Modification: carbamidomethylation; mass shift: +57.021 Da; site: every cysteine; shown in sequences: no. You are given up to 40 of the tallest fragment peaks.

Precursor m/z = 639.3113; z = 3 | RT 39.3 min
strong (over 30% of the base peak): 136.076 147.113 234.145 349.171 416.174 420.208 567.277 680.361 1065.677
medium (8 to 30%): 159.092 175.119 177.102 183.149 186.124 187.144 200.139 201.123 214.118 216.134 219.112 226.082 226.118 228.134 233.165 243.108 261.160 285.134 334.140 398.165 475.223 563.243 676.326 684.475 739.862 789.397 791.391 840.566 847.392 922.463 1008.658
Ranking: {"FMHFINGFNQLFADSK": "50%", "FMHFINGFNQIFADSK": "50%"}
Peak assignments under the best match: 147.11: y1+ +K; 234.15: y2+ +S; 349.17: y3+ +D; 420.21: y4+ +A; 567.28: y5+ +F; 680.36: y6+ +L; 922.46: y8+ +NQ; 416.17: b3+ +FMH; 563.24: b4+ +F; 676.33: b5+ +I; 847.39: b7+ +NG; 216.13: y2-H2O+; 791.39: y7-NH3+; 398.17: b3-H2O+; 739.86: b12-H2O++; 200.14: internal IN-CO; 219.11: internal FA; 228.13: internal IN; 233.17: internal FI-CO; 243.11: internal NQ; 261.16: internal FI; 285.13: internal HF; 334.14: internal FAD

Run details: Enzyme used for proteolysis: trypsin. The instrument was Q Exactive, and the fragmentation method was HCD.